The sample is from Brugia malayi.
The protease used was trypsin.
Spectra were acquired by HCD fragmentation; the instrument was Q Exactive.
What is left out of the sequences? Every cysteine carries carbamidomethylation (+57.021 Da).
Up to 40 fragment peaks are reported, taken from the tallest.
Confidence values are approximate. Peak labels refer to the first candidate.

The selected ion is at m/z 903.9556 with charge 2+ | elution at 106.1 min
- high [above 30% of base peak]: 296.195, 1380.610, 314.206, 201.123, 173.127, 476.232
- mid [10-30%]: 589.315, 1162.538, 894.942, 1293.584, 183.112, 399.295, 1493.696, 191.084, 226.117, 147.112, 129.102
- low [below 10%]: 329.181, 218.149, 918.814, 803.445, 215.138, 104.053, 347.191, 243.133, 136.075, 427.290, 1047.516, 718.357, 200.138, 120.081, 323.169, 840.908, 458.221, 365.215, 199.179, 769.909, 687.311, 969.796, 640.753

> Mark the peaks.
147.112 = y1 +K, 218.149 = y2 +A, 347.191 = y3 +E, 476.232 = y4 +E, 589.315 = y5 +L, 803.445 = y7 +TL, 1047.516 = y9 +ED, 1162.538 = y10 +D, 1293.584 = y11 +M, 1380.610 = y12 +S, 1493.696 = y13 +L, 201.123 = b2 +IS, 314.206 = b3 +I, 427.290 = b4 +L, 129.102 = y1-H2O, 200.138 = y2-H2O, 329.181 = y3-H2O, 458.221 = y4-H2O, 183.112 = b2-H2O, 296.195 = b3-H2O, 173.127 = a2, 399.295 = a4, 894.942 = p-H2O^2, 215.138 = internal TL, 243.133 = internal LE, 104.053 = imm(M)

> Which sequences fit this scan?
1) ISILSMDEDTLLEEAK	0.99

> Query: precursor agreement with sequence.
Referenced to the computed m/z of 903.9557, the error is -0.1 ppm.

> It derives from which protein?
Bm3903 (Bm3903, A0A0H5SHN4), residues 231 to 246; number of other genes with the same peptide: 1.